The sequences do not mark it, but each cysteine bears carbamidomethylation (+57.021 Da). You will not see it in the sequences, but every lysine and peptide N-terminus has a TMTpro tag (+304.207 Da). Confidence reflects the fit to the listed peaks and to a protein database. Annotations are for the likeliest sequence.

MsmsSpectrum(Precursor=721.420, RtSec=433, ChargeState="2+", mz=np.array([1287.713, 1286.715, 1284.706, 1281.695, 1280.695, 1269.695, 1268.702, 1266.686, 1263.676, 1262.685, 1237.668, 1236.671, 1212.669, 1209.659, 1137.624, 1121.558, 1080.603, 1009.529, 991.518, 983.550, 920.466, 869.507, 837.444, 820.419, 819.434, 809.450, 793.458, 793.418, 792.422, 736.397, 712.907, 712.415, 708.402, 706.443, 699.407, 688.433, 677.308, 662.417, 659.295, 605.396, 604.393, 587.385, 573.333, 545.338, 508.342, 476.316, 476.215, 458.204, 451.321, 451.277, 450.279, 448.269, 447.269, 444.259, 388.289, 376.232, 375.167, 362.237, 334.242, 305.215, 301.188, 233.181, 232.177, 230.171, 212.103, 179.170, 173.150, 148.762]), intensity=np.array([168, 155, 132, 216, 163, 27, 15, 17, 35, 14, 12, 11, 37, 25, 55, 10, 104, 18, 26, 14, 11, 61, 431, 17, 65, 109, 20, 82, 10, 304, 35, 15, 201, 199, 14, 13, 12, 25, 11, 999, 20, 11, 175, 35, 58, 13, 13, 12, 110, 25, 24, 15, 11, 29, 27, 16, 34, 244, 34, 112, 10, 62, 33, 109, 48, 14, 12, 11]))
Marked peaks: 451.321 -> y1; 508.342 -> y2; 605.396 -> y3; 706.443 -> y4; 869.507 -> y5; 983.550 -> y6; 1080.603 -> y7; 362.237 -> b1; 573.333 -> b3; 736.397 -> b4; 837.444 -> b5; 991.518 -> b7; 587.385 -> y3-18; 688.433 -> y4-18; 819.434 -> b5-18; 820.419 -> b5-17; 334.242 -> a1; 545.338 -> a3; 708.402 -> a4; 809.450 -> a5; 712.415 -> prec-18^2; 712.907 -> prec-17^2; 212.103 -> int. PN; 375.167 -> int. PNY; 476.215 -> int. PNYT; 305.215 -> whole tag
Shortlist:
- GPNYTPGK - very high
Chemical formula: C53[13C]14H106N12[15N]4O18; Share of listed intensity explained: 67%; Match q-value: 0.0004; Species: Mus musculus; Observed mass: 1440.825 Da; Specificity: one end was not made by the enzyme; Order not shown by the fragments: none

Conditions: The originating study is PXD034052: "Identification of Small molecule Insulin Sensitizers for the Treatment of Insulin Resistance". Sample: Mus musculus. Experimental condition: multiplex: pooled TMTpro-16plex channels of mixed experimental conditions. The digesting enzyme was trypsin. MS instrument: Orbitrap Eclipse | fragmentation: HCD.